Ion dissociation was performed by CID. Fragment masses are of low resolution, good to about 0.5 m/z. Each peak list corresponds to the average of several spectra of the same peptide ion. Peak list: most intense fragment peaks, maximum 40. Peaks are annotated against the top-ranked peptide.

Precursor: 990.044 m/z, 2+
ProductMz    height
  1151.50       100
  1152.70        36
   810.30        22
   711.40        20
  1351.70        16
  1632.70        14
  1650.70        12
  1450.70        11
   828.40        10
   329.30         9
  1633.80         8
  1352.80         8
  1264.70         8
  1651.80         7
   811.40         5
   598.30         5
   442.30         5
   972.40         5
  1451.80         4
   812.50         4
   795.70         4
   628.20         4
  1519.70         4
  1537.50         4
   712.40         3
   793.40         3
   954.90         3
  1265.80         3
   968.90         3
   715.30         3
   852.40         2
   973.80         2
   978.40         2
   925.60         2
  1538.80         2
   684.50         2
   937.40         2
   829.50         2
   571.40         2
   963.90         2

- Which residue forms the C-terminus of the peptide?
  Arginine, written R.

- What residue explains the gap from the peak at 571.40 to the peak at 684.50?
  For a gap of 113.10, the match is leucine or isoleucine (L/I), with residue mass 113.08.

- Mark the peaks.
  y10 (1151.50), y10 M+1 (1152.70), b8-H2O (810.30), y12 (1351.70), b15-H2O (1632.70), b15 (1650.70), y13 (1450.70), b8 (828.40), y3 (329.30), y12 M+1 (1352.80), y11 (1264.70), b15 M+1 (1651.80), y4 (442.30), y13 M+1 (1451.80), b6 (628.20), b14-H2O (1519.70), y11 M+1 (1265.80), b7 (715.30), y6 (684.50), b8 M+1 (829.50), y5 (571.40)

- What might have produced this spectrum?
  SQEAIVSIPEIQLEIPGR 0.99

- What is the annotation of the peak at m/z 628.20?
  The peak at m/z 628.20 is the ion b6, which here means the first 6 residues (SQEAIV), charge 1+.